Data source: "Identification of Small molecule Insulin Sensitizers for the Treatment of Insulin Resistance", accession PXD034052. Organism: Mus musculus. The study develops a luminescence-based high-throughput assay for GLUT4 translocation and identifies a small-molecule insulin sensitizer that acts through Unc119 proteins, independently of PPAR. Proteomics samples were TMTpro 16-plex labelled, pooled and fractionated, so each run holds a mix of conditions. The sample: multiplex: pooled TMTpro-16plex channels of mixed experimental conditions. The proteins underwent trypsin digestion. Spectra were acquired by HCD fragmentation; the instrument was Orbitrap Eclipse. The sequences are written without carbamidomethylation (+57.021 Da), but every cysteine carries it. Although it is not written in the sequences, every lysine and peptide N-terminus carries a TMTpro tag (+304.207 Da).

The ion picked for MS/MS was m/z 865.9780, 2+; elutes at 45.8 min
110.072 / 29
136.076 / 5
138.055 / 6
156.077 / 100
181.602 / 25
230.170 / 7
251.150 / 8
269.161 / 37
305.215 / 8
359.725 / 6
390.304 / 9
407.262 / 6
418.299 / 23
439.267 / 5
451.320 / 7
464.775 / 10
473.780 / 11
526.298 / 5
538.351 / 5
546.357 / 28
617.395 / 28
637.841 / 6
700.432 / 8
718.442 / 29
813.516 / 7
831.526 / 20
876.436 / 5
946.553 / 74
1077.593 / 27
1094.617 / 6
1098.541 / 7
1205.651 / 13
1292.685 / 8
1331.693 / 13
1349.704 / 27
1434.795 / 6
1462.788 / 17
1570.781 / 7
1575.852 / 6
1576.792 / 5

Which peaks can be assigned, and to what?
y1 at 156.077, y2 at 269.161, y4 at 439.267, y5 at 526.298, b1 at 418.299, b2 at 546.357, b3 at 617.395, b4 at 718.442, b5 at 831.526, b6 at 946.553, b7 at 1077.593, b8 at 1205.651, b9 at 1292.685, b10 at 1349.704, b11 at 1462.788, y2-H2O at 251.150, b4-H2O at 700.432, b5-H2O at 813.516, b10-H2O at 1331.693, a1 at 390.304, a11 at 1434.795, H immonium at 110.072, cleaved tag at 305.215

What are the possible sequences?
LQATLDMQSGIIH
Estimated probability: 0.99
Competing matches: n/a

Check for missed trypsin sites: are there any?
Zero.

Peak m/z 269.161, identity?
m/z 269.161 represents y2, namely the last 2 residues (IH), charge 1+.

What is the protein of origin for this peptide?
26S proteasome non-ATPase regulatory subunit 11 (Psmd11, Q8BG32), residues 206 to 218.